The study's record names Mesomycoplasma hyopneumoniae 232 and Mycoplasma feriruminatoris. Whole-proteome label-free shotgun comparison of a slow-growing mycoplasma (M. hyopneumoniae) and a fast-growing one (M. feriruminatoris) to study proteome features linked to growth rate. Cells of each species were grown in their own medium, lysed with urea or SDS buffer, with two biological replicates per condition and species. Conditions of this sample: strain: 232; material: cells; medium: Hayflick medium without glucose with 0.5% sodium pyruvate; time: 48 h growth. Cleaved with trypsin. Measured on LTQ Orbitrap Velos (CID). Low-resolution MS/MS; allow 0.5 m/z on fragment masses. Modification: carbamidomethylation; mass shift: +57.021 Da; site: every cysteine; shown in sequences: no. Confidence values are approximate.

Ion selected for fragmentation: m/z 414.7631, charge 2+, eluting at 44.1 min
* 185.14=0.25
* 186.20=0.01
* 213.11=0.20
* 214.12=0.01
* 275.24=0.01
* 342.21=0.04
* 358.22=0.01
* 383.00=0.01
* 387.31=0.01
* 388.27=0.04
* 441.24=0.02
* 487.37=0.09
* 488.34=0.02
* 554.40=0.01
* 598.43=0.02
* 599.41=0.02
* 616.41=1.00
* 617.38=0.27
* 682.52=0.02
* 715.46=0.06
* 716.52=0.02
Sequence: LVEVLQK, 0.99
Modifications: none
Monoisotopic mass: 827.5117 Da
Share of listed intensity explained: 94%
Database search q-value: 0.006
Source protein: Small ribosomal subunit protein uS17 (rpsQ, Q601K5)
Organism: Mesomycoplasma hyopneumoniae
Residues the ladder does not order: Q6-K7
Identified fragments:
a2 185.14
b2 213.11
y2 275.24
b3 342.21
y3 388.27
y4 487.37
y4 13C 488.34
b5 554.40
y5 616.41
y5 13C 617.38
y6 715.46
y6 13C 716.52